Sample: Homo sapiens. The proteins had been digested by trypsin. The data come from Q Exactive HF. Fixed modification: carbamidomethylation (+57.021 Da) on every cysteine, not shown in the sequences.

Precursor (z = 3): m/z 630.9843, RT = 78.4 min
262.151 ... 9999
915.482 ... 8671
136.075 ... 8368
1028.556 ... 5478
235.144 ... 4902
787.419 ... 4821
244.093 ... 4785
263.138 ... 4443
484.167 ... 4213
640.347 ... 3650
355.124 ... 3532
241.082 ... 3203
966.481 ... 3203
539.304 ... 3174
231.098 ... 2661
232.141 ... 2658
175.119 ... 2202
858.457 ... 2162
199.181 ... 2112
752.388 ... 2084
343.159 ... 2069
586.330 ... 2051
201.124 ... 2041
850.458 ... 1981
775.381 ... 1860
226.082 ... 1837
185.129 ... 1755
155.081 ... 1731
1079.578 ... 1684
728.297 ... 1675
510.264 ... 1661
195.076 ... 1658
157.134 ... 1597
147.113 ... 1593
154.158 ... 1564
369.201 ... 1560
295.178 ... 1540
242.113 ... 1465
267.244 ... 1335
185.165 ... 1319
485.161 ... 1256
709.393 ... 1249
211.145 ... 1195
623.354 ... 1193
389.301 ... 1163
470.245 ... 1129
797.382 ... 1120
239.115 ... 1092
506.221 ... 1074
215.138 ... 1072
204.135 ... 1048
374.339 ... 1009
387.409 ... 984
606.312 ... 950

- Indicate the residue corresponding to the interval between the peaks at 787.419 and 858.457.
  The difference is 71.038, which corresponds to alanine (A), residue mass 71.037.

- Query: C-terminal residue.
  Arginine (R)

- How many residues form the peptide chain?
  17 amino acid residues.

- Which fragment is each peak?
  imm(Y) = 136.075 | y1 = 175.119 | internal EN-H2O = 226.082 | a2 = 231.098 | y2 = 232.141 | internal VY-CO = 235.144 | b2-H2O = 241.082 | internal EN = 244.093 | internal VY = 263.138 | internal NEV = 343.159 | b3-H2O = 355.124 | y3 = 369.201 | b4-H2O = 484.167 | internal NEVY = 506.221 | y5 = 539.304 | y6 = 640.347 | y7 = 787.419 | y8 = 858.457 | y9 = 915.482 | y10 = 1028.556

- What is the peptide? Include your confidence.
  EENEVYVLGAFTGLHGR (prob. 0.99)

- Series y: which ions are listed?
  y1, y2, y3, y5, y6, y7, y8, y9 and y10.

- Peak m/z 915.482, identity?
  You are looking at y9 at m/z 915.482, which corresponds to the last 9 residues (GAFTGLHGR), charge 1+.

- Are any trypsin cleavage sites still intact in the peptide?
  Zero.